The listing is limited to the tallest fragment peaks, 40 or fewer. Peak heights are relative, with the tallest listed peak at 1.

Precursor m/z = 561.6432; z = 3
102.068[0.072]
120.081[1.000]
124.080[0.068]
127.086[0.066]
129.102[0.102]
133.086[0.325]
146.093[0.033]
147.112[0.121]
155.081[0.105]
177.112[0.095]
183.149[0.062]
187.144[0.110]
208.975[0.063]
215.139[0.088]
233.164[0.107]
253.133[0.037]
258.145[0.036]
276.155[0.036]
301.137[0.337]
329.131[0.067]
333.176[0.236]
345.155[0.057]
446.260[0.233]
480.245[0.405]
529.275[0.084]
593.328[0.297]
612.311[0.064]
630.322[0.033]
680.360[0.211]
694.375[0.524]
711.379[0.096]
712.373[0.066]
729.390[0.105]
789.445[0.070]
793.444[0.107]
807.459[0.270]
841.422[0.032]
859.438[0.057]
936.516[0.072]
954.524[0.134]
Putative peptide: GPINFTVFLTLFGEK
ID confidence: 99%
Theoretical neutral mass: 1681.9079 Da
Mass error: -0.1 ppm
Explained intensity: 68%
Backbone bonds with an ion: 11 of 14
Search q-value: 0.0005
Source protein: Myosin regulatory light chain 2, atrial isoform (MYL7, Q01449)
Organism: Homo sapiens
Labelled peaks:
120.081,immonium F
127.086,a2
129.102,y1-H2O
147.112,y1
155.081,b2
187.144,internal LT-CO
215.139,internal LT
258.145,y2-H2O
276.155,y2
333.176,y3
480.245,y4
529.275,b5
593.328,y5
612.311,b6-H2O
630.322,b6
694.375,y6
711.379,b7-H2O
729.390,b7
789.445,y7-H2O
807.459,y7
859.438,b8-NH3
936.516,y8-H2O
954.524,y8

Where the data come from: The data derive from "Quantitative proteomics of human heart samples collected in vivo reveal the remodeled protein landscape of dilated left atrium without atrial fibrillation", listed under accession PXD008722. The material is from Homo sapiens. Recorded for this sample: material: right atrium biopsy; clinical group: mitral valve regurgitation; fraction: 6. The enzyme used for digestion was trypsin. Precursors were fragmented using HCD; instrument: Q Exactive.